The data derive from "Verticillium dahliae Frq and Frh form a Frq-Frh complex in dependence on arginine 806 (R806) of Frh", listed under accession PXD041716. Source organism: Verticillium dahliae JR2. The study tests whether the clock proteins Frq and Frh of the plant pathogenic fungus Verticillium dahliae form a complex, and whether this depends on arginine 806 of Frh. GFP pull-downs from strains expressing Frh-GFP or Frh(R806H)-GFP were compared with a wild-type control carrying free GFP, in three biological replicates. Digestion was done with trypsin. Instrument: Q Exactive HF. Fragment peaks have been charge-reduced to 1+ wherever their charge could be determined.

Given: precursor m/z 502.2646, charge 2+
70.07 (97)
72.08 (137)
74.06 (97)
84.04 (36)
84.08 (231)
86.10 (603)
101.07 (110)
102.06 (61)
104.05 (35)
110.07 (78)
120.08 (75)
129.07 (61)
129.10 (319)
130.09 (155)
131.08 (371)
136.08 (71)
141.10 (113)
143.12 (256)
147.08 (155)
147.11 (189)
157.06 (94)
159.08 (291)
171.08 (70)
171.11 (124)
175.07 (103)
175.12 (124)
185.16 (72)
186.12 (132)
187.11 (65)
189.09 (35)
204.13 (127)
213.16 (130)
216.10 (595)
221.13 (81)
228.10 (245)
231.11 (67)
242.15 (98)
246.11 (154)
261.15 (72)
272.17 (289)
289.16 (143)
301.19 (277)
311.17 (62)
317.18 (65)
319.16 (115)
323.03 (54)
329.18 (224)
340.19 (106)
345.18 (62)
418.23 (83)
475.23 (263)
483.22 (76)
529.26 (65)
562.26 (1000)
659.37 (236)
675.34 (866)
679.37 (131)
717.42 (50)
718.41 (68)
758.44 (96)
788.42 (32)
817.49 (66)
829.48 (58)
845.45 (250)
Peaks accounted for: 175.12 (y1), 289.16 (y3), 475.23 (y5), 562.26 (y6), 675.34 (y7), 845.45 (y9), 159.08 (b2), 216.10 (b3), 329.18 (b4), 311.17 (b4-H2O), 131.08 (a2), 301.19 (a4), 101.07 (int AG-CO), 129.07 (int AG), 143.12 (int GI-CO), 171.11 (int GI), 242.15 (int AGI), 84.04 (immonium E-H2O), 86.10 (immonium L/I), 102.06 (immonium E)
Best candidate: SAGILSGEGGR
Confidence: 0.45
Runners-up: SAGLLSGEGGR 0.45
Mass alone cannot separate the I and L versions.
Observed mass: 1002.515 Da